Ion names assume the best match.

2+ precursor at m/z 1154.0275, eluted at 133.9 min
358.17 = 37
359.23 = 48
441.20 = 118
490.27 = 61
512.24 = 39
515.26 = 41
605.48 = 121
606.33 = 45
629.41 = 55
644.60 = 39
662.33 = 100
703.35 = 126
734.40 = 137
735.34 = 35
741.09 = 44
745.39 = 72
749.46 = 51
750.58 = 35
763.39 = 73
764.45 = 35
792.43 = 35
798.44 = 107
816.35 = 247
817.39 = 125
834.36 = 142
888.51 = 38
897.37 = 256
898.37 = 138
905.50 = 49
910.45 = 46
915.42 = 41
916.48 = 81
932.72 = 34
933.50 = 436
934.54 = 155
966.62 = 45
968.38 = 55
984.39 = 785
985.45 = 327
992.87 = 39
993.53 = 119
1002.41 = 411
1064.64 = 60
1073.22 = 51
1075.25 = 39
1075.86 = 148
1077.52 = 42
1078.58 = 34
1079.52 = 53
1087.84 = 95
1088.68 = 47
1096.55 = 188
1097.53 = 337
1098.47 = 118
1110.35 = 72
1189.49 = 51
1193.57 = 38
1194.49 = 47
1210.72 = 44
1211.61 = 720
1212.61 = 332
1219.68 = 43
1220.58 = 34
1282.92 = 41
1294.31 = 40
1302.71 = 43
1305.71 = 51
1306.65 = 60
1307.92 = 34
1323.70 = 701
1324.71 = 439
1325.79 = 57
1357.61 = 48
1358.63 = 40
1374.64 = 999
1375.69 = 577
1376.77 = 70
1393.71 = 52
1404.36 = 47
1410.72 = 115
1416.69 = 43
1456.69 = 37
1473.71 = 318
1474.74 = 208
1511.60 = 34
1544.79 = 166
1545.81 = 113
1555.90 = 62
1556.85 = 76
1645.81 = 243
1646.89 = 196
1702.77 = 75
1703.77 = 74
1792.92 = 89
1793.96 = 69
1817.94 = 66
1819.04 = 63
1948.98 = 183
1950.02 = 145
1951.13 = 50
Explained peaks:
359.23 → y3
490.27 → y4
515.26 → b4
605.48 → y5
662.33 → b5
734.40 → y6
745.39 → b6-H2O
763.39 → b6
764.45 → b6 iso1
816.35 → b7-H2O
817.39 → b7-H2O iso1
834.36 → b7
897.37 → y7
898.37 → y7 iso1
905.50 → a8
915.42 → b8-H2O
916.48 → b8-NH3
933.50 → b8
934.54 → b8 iso1
984.39 → y8
985.45 → y8 iso1
1002.41 → y17²⁺
1075.86 → y18²⁺
1079.52 → y9-H2O
1096.55 → b9
1097.53 → y9
1098.47 → y9 iso1
1194.49 → y10-NH3
1210.72 → b10
1211.61 → y10
1212.61 → y10 iso1
1305.71 → b11-H2O
1306.65 → b11-NH3
1323.70 → b11
1324.71 → b11 iso1
1357.61 → y11-NH3
1358.63 → y11-NH3 iso1
1374.64 → y11
1375.69 → y11 iso1
1393.71 → b12-NH3
1410.72 → b12
1456.69 → y12-NH3
1473.71 → y12
1474.74 → y12 iso1
1544.79 → y13
1545.81 → y13 iso1
1555.90 → b13-H2O
1556.85 → b13-NH3
1645.81 → y14
1646.89 → y14 iso1
1702.77 → b14
1703.77 → b14 iso1
1792.92 → y15
1793.96 → y15 iso1
1817.94 → b15
1819.04 → b15 iso1
1948.98 → b16
1950.02 → b16 iso1
Potential peptides:
  [Acetyl]-DFPLFTAVYNISYEDMDPK - leaning
Neutral mass: 2306.040 Da

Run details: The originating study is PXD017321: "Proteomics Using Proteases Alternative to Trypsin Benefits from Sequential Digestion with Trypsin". The origin of the sample is Schizosaccharomyces pombe OY26. Conditions of this sample: strain: oy26; material: whole cell lysate; extract: in-gel digest with AspN. For digestion, Asp-N was used. The measurements used LTQ Orbitrap Elite as the mass spectrometer and CID for fragmentation. The fragment scans are low resolution (about ±0.5 m/z).